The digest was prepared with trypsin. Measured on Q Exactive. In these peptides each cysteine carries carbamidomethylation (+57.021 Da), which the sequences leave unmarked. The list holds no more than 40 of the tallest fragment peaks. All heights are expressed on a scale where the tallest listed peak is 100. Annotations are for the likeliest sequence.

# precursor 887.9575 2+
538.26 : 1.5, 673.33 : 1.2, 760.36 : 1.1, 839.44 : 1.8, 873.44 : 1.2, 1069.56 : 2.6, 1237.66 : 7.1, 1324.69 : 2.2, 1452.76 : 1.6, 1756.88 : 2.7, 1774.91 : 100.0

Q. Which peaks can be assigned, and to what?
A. 1774.91 [p], 1237.66 [y12], 1069.56 [y10], 1324.69 [y13], 839.44 [y16^2], 1452.76 [y14], 538.26 [b5], 673.33 [y6], 873.44 [y8], 760.36 [y7]

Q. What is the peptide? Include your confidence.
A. PPQQSPAPVLSPGSQER
Confidence: firm

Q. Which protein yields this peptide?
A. Synapsin-1 (LOC113096335, A0A6P6P9R4, Carassius auratus), residues 30 to 46 (not unique: other genes encoding it, 2).

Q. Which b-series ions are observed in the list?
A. b5.